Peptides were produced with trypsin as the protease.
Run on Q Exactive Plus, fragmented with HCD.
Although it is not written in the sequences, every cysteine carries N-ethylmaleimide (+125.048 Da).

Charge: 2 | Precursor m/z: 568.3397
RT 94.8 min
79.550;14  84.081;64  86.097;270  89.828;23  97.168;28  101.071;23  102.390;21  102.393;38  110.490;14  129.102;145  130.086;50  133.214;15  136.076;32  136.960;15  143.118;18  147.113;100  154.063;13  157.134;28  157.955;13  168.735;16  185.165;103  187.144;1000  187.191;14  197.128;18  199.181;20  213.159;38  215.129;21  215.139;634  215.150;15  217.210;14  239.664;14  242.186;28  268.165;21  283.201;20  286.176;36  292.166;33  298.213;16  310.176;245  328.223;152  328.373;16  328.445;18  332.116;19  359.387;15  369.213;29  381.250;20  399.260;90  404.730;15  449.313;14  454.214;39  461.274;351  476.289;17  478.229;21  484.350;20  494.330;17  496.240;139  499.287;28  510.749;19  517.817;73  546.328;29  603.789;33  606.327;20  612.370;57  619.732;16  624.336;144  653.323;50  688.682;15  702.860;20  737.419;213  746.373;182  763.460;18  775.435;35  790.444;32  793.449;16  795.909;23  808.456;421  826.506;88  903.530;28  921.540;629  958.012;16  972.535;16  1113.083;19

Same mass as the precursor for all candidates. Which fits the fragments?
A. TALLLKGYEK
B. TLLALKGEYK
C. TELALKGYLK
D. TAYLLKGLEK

Result: B, TLLALKGEYK.

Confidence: 99%
Matched peaks: 187.144 = a2 | 215.139 = b2 | 921.540 = y8 | 808.456 = y7 | 461.274 = y8++ | 86.097 = immonium L/I | 310.176 = y2 | 737.419 = y6 | 328.223 = b3 | 129.102 = y1-H2O | 624.336 = y5 | 496.240 = y4 | 147.113 = y1 | 399.260 = b4 | 826.506 = b8 | 517.817 = y9++ | 84.081 = immonium K-NH3 | 130.086 = y1-NH3 | 292.166 = y2-H2O | 790.444 = y7-H2O | 136.076 = immonium Y | 369.213 = y6++ | 242.186 = int. LK | 903.530 = y8-H2O | 478.229 = y4-H2O | 381.250 = b4-H2O | 606.327 = y5-H2O | 197.128 = b2-H2O | 494.330 = b5-H2O | 298.213 = int. LLA | 972.535 = b9-NH3 | 404.730 = y7++